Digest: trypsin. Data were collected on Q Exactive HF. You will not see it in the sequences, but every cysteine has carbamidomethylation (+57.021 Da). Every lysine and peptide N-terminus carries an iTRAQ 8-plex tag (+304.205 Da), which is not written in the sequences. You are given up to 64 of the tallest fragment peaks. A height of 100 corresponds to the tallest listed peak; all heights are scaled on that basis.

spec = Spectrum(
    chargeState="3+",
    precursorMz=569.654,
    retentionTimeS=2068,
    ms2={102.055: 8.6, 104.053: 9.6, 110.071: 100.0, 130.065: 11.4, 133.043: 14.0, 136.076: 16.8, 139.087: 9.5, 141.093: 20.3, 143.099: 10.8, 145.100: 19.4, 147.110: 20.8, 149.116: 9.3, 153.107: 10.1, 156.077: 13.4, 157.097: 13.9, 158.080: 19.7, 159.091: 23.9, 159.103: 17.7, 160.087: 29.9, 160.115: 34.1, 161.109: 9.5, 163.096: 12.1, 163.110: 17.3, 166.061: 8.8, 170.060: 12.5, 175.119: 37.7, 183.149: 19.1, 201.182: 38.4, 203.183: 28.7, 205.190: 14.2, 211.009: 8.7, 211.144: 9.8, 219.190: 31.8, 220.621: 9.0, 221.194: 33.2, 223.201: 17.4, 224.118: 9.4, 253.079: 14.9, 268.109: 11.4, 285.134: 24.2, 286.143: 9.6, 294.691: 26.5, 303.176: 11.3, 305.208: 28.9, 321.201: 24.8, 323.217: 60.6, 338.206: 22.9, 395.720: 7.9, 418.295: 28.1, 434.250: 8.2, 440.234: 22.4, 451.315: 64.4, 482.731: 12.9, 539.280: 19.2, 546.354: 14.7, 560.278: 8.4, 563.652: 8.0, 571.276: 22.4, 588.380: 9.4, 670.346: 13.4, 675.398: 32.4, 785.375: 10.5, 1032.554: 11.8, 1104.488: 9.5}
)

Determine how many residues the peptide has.
Residue count: 9.

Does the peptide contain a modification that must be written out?
Nope.

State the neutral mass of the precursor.
1705.940 Da, the result of (m/z minus 1.00728) times 3.

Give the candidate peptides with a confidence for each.
LQELEDSHK
How sure: confident, 99%

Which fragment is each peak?
102.055 = immonium E; 110.071 = immonium H; 294.691 = y2(2+); 338.206 = y3(2+); 395.720 = y4(2+); 418.295 = b1; 451.315 = y1; 546.354 = b2; 563.652 = p-H2O(3+); 588.380 = y2; 675.398 = b3; 1032.554 = b6

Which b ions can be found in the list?
b1, b2, b3 and b6.

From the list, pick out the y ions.
y1, y2, y3 and y4.